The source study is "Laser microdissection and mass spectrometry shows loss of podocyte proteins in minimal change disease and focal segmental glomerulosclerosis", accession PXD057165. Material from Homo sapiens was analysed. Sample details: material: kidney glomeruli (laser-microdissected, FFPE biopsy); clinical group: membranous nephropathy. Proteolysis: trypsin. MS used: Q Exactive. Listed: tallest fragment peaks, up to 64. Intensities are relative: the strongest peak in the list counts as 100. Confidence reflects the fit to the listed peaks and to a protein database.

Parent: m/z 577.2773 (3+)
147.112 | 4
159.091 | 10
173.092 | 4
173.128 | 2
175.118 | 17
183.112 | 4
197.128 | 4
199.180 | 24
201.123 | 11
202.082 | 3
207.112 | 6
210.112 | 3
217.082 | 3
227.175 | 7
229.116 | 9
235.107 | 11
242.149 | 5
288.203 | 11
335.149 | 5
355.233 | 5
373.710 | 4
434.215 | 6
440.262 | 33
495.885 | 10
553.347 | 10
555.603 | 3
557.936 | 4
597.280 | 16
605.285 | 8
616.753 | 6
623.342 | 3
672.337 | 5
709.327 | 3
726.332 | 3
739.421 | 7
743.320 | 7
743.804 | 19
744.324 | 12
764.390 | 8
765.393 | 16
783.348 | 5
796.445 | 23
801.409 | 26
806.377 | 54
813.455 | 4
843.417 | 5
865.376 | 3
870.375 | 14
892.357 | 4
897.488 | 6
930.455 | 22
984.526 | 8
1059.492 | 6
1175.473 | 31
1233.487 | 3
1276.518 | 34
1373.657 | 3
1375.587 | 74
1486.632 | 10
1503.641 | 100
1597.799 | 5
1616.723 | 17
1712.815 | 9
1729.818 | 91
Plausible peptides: {"LLQVTPADSGEYVC[Carbamidomethyl]R, carrying a sodium ion in place of a proton (+21.982 Da) at an undetermined site": "very likely, 90%"}
Protein: Basement membrane-specific heparan sulfate proteoglycan core protein (HSPG2, P98160)
Organism: Homo sapiens
Neutral mass: 1728.810 Da
Annotation: y1 +R 175.118, y2 +C[Carbamidomethyl] 335.149, y3 +V 434.215, y4 +Y 597.280, y6 +GE 783.348, y7 +S 870.375, y10 +PAD[Cation:Na] 1175.473, y11 +T 1276.518, y12 +V 1375.587, y13 +Q 1503.641, y14 +L 1616.723, b2 +LL 227.175, b3 +Q 355.233, y13-NH3 1486.632, y13-H2O²⁺ 743.320, b8-NH3 843.417, b9-NH3 930.455, a2 199.180, parent 1729.818, int VT-CO 173.128, int VT-H2O 183.112, int VT 201.123, int LQ 242.149